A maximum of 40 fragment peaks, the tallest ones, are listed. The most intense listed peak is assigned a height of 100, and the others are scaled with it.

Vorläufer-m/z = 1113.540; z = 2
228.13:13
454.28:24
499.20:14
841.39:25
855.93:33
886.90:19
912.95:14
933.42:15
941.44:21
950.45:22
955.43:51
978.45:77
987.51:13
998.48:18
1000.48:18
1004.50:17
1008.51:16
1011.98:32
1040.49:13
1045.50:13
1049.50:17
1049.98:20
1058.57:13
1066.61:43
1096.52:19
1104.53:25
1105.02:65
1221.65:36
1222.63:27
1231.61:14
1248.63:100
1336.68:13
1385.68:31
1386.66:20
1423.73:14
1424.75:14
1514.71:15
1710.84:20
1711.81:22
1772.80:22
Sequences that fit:
  (+43.01)-GVAMNPVEHPFGGGNHQHIGK: probable
Molecular formula: C96H144N32O28S
Theoretical neutral mass: 2225.0549 Da
Bonds covered: 10 of 20
Protein: Large ribosomal subunit protein uL2 (RPL8, P62917)
Location: 201-221
Taxon: Homo sapiens
Order not shown by the fragments: G1-M4, P6-V7, P10-F11, G12-Q17
Fragment matches:
454.28: y4
499.20: b5-NH3
841.39: b8
855.93: y16 2+
886.90: b17 2+
912.95: y17 2+
950.45: a9
955.43: b18 2+
978.45: b9
1004.50: y10
1011.98: b19 2+
1040.49: b20 2+
1104.53: precursor-H2O 2+
1105.02: precursor-NH3 2+
1231.61: y12-NH3
1248.63: y12
1385.68: y13
1514.71: y14
1710.84: y16
1772.80: b17

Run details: The sample was taken from Homo sapiens. Sample details: run type: fraction series; strain: HEK293; material: cells; dose: 250 µg peptide; fraction: 06. Proteins were proteolysed with trypsin. Fragmented by HCD.